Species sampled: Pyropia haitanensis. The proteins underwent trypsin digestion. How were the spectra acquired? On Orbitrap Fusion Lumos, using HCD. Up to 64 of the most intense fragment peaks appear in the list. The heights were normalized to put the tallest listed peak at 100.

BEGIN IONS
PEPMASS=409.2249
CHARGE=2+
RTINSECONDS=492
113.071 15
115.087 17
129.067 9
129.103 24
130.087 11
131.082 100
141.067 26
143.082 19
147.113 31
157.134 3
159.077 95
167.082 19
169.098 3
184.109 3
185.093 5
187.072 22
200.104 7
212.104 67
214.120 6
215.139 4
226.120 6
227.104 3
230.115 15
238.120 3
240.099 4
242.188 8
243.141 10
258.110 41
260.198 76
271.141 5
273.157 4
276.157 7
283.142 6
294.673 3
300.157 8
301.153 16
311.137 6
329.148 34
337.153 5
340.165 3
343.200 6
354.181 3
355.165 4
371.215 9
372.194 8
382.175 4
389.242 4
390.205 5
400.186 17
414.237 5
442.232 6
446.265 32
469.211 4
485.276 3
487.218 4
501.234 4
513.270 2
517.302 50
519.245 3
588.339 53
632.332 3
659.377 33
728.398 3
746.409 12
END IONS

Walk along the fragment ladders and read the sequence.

The neutral mass of the precursor (m/z 409.2249, 2+) is 816.435 Da.

y ladder (C-terminus first), start = water + proton (19.018):
y1 147.113: +128.095 = K
y2 260.198: +113.085 = L/I
y3 389.242: +129.044 = E
y4 446.265: +57.023 = G
y5 517.302: +71.037 = A
y6 588.339: +71.037 = A
y7 659.377: +71.038 = A
y8 746.409: +87.032 = S
Spacing between the final y ion and MH+: 71.03 = A

From the N-terminus, the b series, with one proton (1.007) as its origin:
b2 159.077: +158.070 = a mass that would fit A + S, or G + T
b3 230.115: +71.038 = A
b4 301.153: +71.038 = A
b5 372.194: +71.041 = A

The matching peptide is ASAAAGEIK; 816.434 Da is its calculated mass. The ladders do not distinguish L from I.

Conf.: 99%
Peak labels: internal-AA-CO (115.087) | internal-AG (129.067) | y1-H2O (129.103) | y1-NH3 (130.087) | a2 (131.082) | b2-H2O (141.067) | internal-AA (143.082) | y1 (147.113) | b2 (159.077) | internal-GE (187.072) | internal-AAG (200.104) | b3-H2O (212.104) | internal-AAA (214.120) | b3 (230.115) | internal-AGE-H2O (240.099) | y2-H2O (242.188) | internal-AGE (258.110) | y2 (260.198) | internal-AAAG (271.141) | a4 (273.157) | b4-H2O (283.142) | y6^2 (294.673) | internal-GEI (300.157) | b4 (301.153) | internal-AAGE (329.148) | b5-H2O (354.181) | b5 (372.194) | y3 (389.242) | y4 (446.265) | y5 (517.302) | y6 (588.339) | y7 (659.377) | y8-H2O (728.398) | y8 (746.409)